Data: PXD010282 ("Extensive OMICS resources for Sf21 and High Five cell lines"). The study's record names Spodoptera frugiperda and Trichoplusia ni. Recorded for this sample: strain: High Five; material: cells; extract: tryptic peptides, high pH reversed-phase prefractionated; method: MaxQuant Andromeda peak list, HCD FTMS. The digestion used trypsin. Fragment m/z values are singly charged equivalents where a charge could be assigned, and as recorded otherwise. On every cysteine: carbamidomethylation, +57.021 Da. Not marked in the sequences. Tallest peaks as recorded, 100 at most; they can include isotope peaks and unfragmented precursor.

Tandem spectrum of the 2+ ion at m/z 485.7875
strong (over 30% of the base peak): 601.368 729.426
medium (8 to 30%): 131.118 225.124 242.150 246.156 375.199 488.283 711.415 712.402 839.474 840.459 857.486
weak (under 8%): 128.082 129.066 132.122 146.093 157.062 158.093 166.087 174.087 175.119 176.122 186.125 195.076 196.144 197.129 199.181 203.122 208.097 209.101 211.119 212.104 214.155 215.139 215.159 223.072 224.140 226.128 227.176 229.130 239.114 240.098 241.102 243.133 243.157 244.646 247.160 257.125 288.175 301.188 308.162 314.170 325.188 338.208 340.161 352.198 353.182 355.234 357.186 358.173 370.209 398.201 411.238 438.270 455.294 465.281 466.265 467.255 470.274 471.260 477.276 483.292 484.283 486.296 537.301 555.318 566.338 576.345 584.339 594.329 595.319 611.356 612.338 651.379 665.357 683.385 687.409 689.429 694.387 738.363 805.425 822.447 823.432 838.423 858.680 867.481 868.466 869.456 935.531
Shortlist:
1. IQQLIEAR, high
PTMs: none
Elemental formula: C42H75N13O13
Monoisotopic mass: 969.5607 Da
Mass error: -0.3 ppm
Backbone bonds with an ion: 7 of 7
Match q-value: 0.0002
Peak identities:
158.093: y1-NH3
175.119: y1
176.122: y1+i
199.181: int(LI-CO)
214.155: a2
215.139: int(IE-CO)
215.159: a2+i
224.140: b2-H2O
225.124: b2-NH3
226.128: b2-NH3+i
227.176: int(LI)
229.130: y2-NH3
242.150: b2
243.133: int(IE)
244.646: y4²⁺
246.156: y2
247.160: y2+i
257.125: int(QQ)
301.188: y5²⁺
314.170: int(IEA)
352.198: b3-H2O
353.182: b3-NH3
355.234: int(QLI)
357.186: y3-H2O
358.173: y3-NH3
370.209: b3
375.199: y3
465.281: b4-H2O
466.265: b4-NH3
470.274: y4-H2O
471.260: y4-NH3
477.276: parent-NH3²⁺
483.292: b4
488.283: y4
584.339: y5-NH3
601.368: y5
711.415: y6-H2O
712.402: y6-NH3
729.426: y6
839.474: y7-H2O
840.459: y7-NH3
857.486: y7